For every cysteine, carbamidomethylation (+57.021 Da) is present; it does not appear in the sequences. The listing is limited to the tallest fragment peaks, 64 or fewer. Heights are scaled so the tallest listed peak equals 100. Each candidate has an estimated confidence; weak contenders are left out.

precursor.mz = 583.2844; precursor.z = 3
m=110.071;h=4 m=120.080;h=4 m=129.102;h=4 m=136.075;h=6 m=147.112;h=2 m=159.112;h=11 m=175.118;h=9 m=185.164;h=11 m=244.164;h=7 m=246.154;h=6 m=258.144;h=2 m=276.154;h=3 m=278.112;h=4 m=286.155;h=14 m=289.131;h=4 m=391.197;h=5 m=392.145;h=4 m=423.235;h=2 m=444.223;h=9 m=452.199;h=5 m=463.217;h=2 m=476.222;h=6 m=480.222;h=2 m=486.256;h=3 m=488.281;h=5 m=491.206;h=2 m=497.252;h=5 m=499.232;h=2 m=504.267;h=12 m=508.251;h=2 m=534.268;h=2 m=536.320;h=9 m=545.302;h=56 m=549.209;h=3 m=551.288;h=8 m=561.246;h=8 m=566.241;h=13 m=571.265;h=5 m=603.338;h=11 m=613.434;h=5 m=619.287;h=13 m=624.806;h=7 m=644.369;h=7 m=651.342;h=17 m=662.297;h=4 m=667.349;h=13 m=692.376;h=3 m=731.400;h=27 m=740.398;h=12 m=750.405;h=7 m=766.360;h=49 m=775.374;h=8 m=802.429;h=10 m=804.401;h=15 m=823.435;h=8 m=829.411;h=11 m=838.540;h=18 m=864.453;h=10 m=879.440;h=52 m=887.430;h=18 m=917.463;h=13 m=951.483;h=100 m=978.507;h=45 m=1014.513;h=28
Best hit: VDALGDYPDASVGLEAR
Assignment confidence: confident, 99%
PTMs: none; Precursor error: -6.3 ppm; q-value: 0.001; Neutral mass: 1746.831 Da; Order taken from the database: V1-D6, L14-E15
Marked peaks:
mz,ion
545.302,y5
1014.513,y10
731.400,y7
917.463,y9
802.429,y8
175.118,y1
644.369,y6
136.075,Y immonium
246.154,y2
571.265,b6
488.281,y4
258.144,a3

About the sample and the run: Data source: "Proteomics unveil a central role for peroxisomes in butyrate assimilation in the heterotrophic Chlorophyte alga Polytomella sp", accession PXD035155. The specimen is from Polytomella sp. SAG 198.80. The sample: strain: SAG 198.80; material: cells; medium: HAP medium with acetate (1 gC/L); time: exponential growth phase. Digested with trypsin. Source instrument: Q Exactive HF.